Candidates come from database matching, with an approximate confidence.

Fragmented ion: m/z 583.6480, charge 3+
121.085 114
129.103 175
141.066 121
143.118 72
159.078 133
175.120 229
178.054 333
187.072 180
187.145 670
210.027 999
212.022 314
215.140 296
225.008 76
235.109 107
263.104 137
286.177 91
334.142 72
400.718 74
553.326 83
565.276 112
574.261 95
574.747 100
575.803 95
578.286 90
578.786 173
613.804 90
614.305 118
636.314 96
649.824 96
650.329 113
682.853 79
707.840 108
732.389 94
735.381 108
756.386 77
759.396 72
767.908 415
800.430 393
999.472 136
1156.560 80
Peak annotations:
y7	800.43
y7 2+	400.72
y10 2+ +HNV	575.80
y12 2+ +VD	682.85
y13 2+ +V	732.39
y14 2+ +A	767.91
b2 +TL	215.14
b3 +A	286.18
y1-H2O	129.10
y14-NH3 2+	759.40
a2	187.15
Top hit: TLAVVDHNVPTSPDRK, probability 0.90
PTMs: none | Elemental formula: C75H125N23O25 | Precursor error: +0.3 ppm | Share of listed intensity explained: 35% | Neutral mass: 1747.922 Da | Residues whose order the peaks leave open: T1-L2, V5-D6, H7-V9, P10-K16

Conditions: Digestion was done with trypsin. Instrument for these spectra: Q Exactive.